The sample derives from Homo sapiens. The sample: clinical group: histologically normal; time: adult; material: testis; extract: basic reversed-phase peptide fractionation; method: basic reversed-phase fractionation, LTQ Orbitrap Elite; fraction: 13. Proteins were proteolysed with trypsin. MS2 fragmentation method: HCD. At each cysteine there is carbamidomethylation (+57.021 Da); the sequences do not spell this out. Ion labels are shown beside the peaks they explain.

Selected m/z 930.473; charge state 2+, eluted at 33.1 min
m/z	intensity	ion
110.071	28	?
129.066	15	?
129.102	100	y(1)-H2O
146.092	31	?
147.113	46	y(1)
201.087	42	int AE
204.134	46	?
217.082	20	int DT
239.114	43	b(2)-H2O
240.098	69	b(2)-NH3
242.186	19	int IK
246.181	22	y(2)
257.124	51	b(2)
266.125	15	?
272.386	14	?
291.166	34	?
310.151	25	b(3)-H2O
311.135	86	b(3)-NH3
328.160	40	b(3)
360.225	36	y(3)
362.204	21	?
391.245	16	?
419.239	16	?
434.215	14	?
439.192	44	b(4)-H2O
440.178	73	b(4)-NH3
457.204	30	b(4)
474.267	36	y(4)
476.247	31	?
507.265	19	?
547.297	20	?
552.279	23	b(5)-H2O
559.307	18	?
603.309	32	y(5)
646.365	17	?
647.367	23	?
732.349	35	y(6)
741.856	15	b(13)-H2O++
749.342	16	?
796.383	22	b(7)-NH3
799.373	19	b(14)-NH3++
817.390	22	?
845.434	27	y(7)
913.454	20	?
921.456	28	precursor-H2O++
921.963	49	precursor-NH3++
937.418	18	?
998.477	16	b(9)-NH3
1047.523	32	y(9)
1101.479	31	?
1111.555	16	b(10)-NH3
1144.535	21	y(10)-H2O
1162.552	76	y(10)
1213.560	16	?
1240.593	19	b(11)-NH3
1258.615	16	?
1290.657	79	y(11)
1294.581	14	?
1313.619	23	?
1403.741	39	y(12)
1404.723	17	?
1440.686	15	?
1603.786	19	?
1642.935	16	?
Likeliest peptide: QQAEIKDTTLEENNVK, 99%
Mods: none
Molecular formula: C77H130N22O31
Monoisotopic mass: 1858.9272 Da
Matched intensity: 68%
Bond coverage: 13 of 15
From protein: Girdin (CCDC88A, Q3V6T2)
Location: 843-858
Neutral mass: 1858.931 Da